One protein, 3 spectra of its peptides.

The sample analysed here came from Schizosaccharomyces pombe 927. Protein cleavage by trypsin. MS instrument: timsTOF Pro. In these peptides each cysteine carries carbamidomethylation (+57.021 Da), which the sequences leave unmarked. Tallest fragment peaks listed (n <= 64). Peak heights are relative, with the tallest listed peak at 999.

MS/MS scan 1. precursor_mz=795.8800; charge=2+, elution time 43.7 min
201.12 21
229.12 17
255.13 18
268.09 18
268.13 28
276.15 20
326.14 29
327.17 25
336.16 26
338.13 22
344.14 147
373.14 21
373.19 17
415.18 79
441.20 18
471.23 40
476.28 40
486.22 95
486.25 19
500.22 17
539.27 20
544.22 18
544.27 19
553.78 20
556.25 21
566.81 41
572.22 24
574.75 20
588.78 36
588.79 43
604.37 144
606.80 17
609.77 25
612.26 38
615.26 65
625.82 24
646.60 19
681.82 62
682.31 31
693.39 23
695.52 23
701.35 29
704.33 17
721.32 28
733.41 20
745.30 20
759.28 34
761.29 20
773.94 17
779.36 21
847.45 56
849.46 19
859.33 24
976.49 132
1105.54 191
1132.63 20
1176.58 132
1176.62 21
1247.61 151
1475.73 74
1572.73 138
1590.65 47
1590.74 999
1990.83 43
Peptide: DLDAAEENEKSLEK
Conf.: 99%
Annotated peaks:
* 276.15 = y2
* 476.28 = y4
* 604.37 = y5
* 733.41 = y6
* 847.45 = y7
* 976.49 = y8
* 1105.54 = y9
* 1176.58 = y10
* 588.79 = y10++
* 1247.61 = y11
* 681.82 = y12++
* 1475.73 = y13
* 229.12 = b2
* 344.14 = b3
* 415.18 = b4
* 486.22 = b5
* 615.26 = b6
* 544.27 = y9-H2O++
* 326.14 = b3-H2O
* 201.12 = a2
* 1590.74 = prec
* 373.14 = EEN internal

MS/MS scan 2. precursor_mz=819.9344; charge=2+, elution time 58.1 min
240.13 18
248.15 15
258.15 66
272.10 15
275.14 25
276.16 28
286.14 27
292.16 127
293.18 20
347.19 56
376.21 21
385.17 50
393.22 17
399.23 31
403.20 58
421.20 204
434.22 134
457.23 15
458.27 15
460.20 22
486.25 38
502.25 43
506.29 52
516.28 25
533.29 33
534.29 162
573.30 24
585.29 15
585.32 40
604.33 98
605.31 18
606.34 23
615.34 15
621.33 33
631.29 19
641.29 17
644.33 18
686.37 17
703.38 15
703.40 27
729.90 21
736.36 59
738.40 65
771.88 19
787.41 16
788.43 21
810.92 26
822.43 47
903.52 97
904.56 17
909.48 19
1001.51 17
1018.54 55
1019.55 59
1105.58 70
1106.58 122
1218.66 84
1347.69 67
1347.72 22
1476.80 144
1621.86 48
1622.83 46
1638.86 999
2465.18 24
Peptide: YKEISDSLVAVSAEK
Conf.: 99%
Annotated peaks:
* 276.16 = y2
* 347.19 = y3
* 434.22 = y4
* 533.29 = y5
* 604.33 = y6
* 703.40 = y7
* 903.52 = y9
* 1018.54 = y10
* 1105.58 = y11
* 1218.66 = y12
* 1347.69 = y13
* 738.40 = y14++
* 292.16 = b2
* 421.20 = b3
* 534.29 = b4
* 621.33 = b5
* 736.36 = b6
* 1106.58 = b10
* 258.15 = y2-H2O
* 686.37 = y7-NH3
* 1001.51 = y10-NH3
* 275.14 = b2-NH3
* 403.20 = b3-H2O
* 516.28 = b4-H2O
* 393.22 = a3
* 810.92 = prec-H2O++
* 1638.86 = prec
* 1019.55 = y10 M+1

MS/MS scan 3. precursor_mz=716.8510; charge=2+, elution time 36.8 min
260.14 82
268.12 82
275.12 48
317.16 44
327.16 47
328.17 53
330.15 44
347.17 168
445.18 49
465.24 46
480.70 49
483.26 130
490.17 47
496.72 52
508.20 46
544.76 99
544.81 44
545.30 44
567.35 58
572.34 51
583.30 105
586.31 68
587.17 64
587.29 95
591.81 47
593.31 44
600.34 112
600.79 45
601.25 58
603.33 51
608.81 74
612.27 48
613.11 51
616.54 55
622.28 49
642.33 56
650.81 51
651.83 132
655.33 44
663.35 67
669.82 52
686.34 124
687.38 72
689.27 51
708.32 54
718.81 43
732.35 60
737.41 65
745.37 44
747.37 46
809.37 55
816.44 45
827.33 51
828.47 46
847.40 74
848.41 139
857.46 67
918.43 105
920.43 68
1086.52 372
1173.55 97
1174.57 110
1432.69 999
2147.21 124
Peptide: MKSPAACSPDQLK
Conf.: 99%
Annotated peaks:
* 600.34 = y5
* 687.38 = y6
* 847.40 = y7
* 918.43 = y8
* 1086.52 = y10
* 1173.55 = y11
* 587.29 = y11++
* 260.14 = b2
* 347.17 = b3
* 586.31 = b6
* 583.30 = y5-NH3
* 642.33 = y12-H2O++
* 330.15 = b3-NH3
* 708.32 = prec-NH3++
* 1432.69 = prec
* 327.16 = SPAA internal

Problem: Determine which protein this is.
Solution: Glucosidase 2 subunit beta (gtb1, Q9USH8).

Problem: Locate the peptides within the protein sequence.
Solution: YKEISDSLVAVSAEK (166-180), DLDAAEENEKSLEK (349-362), MKSPAACSPDQLK (466-478).

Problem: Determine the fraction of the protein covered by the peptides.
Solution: Sequence coverage is 8% (42 of 506 residues).